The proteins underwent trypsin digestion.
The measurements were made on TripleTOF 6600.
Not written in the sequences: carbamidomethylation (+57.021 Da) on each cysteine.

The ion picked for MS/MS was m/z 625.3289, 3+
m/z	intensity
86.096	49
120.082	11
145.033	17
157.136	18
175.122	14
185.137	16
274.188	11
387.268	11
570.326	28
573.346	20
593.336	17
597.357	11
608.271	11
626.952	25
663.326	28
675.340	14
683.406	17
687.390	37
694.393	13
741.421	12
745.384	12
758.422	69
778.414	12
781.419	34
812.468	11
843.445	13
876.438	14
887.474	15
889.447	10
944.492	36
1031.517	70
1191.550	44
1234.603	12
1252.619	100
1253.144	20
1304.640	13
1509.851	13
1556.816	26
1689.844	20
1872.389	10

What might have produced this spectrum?
AIASQVLCSGEANWLVR, probable

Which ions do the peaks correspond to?
1031.52 = y9+ | 758.42 = y6+ | 86.10 = immonium L/I | 1191.55 = y10+ | 687.39 = y5+ | 944.49 = y8+ | 570.33 = b6+ | 573.35 = y4+ | 1689.84 = y15+ | 157.14 = a2+ | 683.41 = b7+ | 887.47 = y7+ | 175.12 = y1+ | 1304.64 = y11+ | 843.45 = b8+ | 274.19 = y2+ | 387.27 = y3+

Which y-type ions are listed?
y1, y2, y3, y4, y5, y6, y7, y8, y9, y10, y11 and y15.

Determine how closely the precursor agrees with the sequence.
That is an error of +7.1 ppm, since the calculated m/z is 625.3245.

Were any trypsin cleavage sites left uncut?
None.

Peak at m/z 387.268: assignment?
The peak at m/z 387.268 is assigned to y3+, which represents the last 3 residues (LVR), charge 1+.